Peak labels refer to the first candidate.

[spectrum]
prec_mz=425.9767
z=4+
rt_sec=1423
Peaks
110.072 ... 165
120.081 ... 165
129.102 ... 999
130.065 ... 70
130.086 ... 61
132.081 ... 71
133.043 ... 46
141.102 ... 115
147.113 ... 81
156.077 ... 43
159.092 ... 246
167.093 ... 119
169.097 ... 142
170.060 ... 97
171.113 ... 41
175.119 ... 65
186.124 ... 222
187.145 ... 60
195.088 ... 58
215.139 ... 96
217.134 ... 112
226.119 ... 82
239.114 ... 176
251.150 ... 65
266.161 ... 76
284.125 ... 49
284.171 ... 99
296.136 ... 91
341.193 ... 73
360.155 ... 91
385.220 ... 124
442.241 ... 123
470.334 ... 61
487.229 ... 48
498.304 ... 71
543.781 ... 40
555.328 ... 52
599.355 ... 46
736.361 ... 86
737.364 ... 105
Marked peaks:
mz,ion
147.113,y1 +K
284.171,y2 +H
385.220,y3 +T
498.304,y4 +L
599.355,y5 +T
186.124,b2 +GK
487.229,b4 +WD
129.102,y1-H2O
130.086,y1-NH3
266.161,y2-H2O
169.097,b2-NH3
360.155,PFD internal
110.072,Imm-H
120.081,Imm-F
159.092,Imm-W
Peptide: GKWDK(cam)PFDATLTHK
Chance of being right: 0.20
Runners-up: GKWDKPFD(cam)ATLTHK, probability 0.10

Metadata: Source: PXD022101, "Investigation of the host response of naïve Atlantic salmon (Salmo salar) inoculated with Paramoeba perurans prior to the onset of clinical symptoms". The sample analysed here came from Salmo salar. Naive Atlantic salmon were challenged with the amoeba Paramoeba perurans, the cause of amoebic gill disease, and gill and serum were sampled from unchallenged controls and at 2, 3, 4, 7, 9, 11 and 14 days post-inoculation (four fish per timepoint). Label-free proteomics compared each timepoint with naive controls to characterise the early host immune response. This deposit holds serum runs only. Sample details: material: blood serum. Protease used: trypsin. MS instrument: Q Exactive | fragmentation: HCD.